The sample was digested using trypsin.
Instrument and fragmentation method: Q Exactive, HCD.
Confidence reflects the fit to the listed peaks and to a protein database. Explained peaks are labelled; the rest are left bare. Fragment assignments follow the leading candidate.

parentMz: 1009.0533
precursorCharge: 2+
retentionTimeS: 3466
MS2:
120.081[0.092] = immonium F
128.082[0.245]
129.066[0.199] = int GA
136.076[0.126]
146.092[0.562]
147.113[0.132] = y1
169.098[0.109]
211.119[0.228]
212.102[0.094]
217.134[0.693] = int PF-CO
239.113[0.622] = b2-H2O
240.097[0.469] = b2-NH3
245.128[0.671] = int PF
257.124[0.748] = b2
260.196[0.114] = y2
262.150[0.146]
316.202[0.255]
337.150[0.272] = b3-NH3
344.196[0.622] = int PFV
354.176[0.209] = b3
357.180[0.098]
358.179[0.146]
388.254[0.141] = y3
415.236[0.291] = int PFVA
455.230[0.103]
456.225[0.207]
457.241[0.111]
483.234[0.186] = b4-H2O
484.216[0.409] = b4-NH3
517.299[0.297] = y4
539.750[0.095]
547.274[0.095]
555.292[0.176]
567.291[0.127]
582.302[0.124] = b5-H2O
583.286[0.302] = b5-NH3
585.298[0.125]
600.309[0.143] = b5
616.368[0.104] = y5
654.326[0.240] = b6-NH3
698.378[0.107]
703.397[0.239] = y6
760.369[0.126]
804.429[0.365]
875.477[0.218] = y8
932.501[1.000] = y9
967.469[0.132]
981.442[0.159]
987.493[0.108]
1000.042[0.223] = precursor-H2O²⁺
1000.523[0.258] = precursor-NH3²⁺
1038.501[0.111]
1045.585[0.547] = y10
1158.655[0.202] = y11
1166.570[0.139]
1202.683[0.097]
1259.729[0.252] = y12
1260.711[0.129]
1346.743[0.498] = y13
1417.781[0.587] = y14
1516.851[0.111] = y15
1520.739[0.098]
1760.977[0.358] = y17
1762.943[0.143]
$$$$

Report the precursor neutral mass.
2016.092 Da; that is (m/z − 1.00728) times 2.

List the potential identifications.
QQPFVASTLLGATSVEQLK
P(correct): 0.99
Could also be: none close